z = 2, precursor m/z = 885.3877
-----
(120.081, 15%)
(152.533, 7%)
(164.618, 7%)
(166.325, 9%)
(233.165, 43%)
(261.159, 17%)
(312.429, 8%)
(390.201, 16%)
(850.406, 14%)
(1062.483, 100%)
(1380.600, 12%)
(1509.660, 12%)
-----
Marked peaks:
850.406 y7
1062.483 y9 +PD
261.159 b2 +IF
390.201 b3 +E
1380.600 b12
233.165 a2
120.081 immonium F
Leading candidate: IFESC[+57.0215]APDLMTN[+0.9840]NEK
Certainty: fair, 75%
Runners-up: IFESC[+57.0215]APDLMTNN[+0.9840]EK - speculative, 15%; something unlisted - speculative, 10%
Protein: Aminoacyl tRNA synthase complex-interacting multifunctional protein 1 (LOC113497977, A0A7E5VZ77)
Location: 252-266

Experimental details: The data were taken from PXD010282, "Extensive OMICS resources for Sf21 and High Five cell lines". The study's record names Spodoptera frugiperda and Trichoplusia ni. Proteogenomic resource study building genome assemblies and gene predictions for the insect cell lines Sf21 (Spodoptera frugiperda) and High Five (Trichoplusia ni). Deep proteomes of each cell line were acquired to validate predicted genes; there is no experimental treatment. Sample details: strain: High Five; material: cells; extract: tryptic peptides, high pH reversed-phase prefractionated; method: MaxQuant Andromeda peak list, HCD FTMS. Proteolysis: trypsin. The peak lists were processed by MaxQuant, which moves fragments of known charge to their 1+ m/z.